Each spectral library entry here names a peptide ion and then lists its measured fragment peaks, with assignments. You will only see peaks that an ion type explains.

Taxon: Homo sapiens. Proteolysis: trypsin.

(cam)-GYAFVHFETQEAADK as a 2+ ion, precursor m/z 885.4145
- 278.11 0.311 <b2>
- 349.15 0.888 <b3>
- 468.22 0.393 <a4>
- 478.21 0.172 <b4-H2O>
- 496.22 0.984 <b4>
- 533.25 0.185 <y5>
- 588.27 0.357 <y10^2>
- 595.29 0.660 <b5>
- 732.35 0.185 <b6>
- 762.36 0.327 <y7>
- 828.39 0.379 <y14^2>
- 1038.47 1.000 <y9>
- 1175.53 0.723 <y10>
- 1274.60 0.171 <y11>
- 1275.61 0.183 <y11 iso1>
Conf.: probable

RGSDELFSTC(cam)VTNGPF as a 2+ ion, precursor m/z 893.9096
- 263.14 0.873 <y2>
- 320.16 0.700 <y3>
- 416.19 0.219 <b4>
- 434.20 0.437 <y4>
- 517.24 0.199 <y5-H2O>
- 518.23 0.503 <y5-NH3>
- 535.25 0.658 <y5>
- 545.23 0.161 <b5>
- 630.32 0.202 <a6>
- 634.32 0.086 <y6>
- 658.31 0.429 <b6>
- 762.84 0.411 <b14^2>
- 777.39 0.117 <a7>
- 794.35 0.210 <y7>
- 805.39 1.000 <b7>
- 884.90 0.366 <precursor-H2O^2>
- 885.40 0.486 <precursor-NH3^2>
- 993.45 0.239 <b9>
- 1153.49 0.104 <b10>
- 1224.57 0.119 <y11-H2O>
- 1252.57 0.785 <b11>
- 1353.62 0.214 <b12>
- 1354.61 0.407 <y12-NH3>
- 1467.66 0.181 <b13>
- 1469.61 0.100 <y13-NH3>
- 1524.67 0.435 <b14>
Conf.: secure